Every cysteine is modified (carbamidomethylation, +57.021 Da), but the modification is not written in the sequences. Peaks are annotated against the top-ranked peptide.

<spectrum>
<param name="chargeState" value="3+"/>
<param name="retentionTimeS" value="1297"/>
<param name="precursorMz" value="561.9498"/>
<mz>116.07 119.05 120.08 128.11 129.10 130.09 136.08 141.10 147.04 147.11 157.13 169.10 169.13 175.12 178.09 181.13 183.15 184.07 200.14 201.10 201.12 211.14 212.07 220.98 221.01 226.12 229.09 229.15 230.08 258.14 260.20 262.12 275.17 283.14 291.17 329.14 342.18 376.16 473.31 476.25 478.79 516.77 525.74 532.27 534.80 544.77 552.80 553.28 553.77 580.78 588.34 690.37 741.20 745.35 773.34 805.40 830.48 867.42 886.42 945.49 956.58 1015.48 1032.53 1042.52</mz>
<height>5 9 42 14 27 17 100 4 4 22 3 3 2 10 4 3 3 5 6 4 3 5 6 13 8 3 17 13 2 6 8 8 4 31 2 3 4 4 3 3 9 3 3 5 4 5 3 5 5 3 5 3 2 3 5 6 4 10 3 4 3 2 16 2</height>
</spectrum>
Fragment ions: y1 (147.11) | y2 (260.20) | y4 (473.31) | y5 (588.34) | y7 (830.48) | y8 (945.49) | y9 (1032.53) | y9^2+ (516.77) | y1-H2O (129.10) | y1-NH3 (130.09) | a2 (283.14) | int. NN-CO (201.10) | int. IS (201.12) | int. NN (229.09) | int. DN (230.08) | int. FN (262.12) | int. DNV (329.14) | int. NNI (342.18) | int. FNN (376.16) | Imm-F (120.08) | Imm-Y (136.08)
Candidates:
#1 YFNNISDNKDNVIK [confident, 99%]
Modifications: none | Elemental formula: C74H114N20O25 | Calculated mass: 1682.8264 Da | Mass error: +0.7 ppm | Matched intensity: 60% | Backbone bonds with an ion: 7 of 13 | Observed mass: 1682.828 Da | Residues whose order the peaks leave open: Y1-I5, N8-K9, N11-V12

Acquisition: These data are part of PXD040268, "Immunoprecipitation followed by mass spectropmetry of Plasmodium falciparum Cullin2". The sample derives from Plasmodium falciparum 3D7. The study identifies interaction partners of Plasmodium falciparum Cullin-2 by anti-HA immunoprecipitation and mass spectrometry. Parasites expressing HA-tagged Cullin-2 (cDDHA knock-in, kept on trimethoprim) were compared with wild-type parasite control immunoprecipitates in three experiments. Sample conditions: material: asexual blood-stage parasites (saponin-isolated); genotype: PfCullin-2-cDDHA knock-in (HA-tagged); treatment: bait PfCullin-2-HA; extract: anti-HA immunoprecipitate. Enzymatic digestion was performed using trypsin. Acquisition: HCD on Q Exactive HF.